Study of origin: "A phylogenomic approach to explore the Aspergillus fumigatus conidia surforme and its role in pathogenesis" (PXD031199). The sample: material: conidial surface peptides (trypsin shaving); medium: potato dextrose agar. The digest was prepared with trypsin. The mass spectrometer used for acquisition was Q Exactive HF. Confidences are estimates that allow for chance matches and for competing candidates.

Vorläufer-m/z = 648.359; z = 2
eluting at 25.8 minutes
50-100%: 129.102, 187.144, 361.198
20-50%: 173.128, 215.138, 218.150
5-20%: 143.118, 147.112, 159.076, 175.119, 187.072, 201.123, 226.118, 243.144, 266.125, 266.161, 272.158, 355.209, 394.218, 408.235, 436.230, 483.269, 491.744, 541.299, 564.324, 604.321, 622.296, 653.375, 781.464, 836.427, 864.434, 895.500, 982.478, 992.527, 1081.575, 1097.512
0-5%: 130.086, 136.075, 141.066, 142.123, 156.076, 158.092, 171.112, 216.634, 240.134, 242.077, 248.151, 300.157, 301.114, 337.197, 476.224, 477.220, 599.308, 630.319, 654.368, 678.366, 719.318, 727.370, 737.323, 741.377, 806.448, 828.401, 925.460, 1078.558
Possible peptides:
* TLGENKGLGAHKA, 0.99
PTMs: none
Calculated mass: 1294.6993 Da
Explained intensity: 38%
Bond coverage: 8 of 12
Precursor neutral mass: 1294.703 Da
Order not shown by the fragments: T1-L2, G7-L8, G9-A10, K12-A13
Explained peaks:
- 187.144: a2
- 201.123: y2-NH3
- 215.138: b2
- 218.150: y2
- 266.125: internal GAH
- 272.158: b3
- 300.157: internal LGE
- 301.114: internal GEN
- 337.197: y3-H2O
- 355.209: y3
- 394.218: internal GAHK
- 408.235: y4-H2O
- 483.269: y5
- 541.299: y11(2+)
- 653.375: y7
- 781.464: y8
- 895.500: y9
- 1078.558: b11
- 1081.575: y11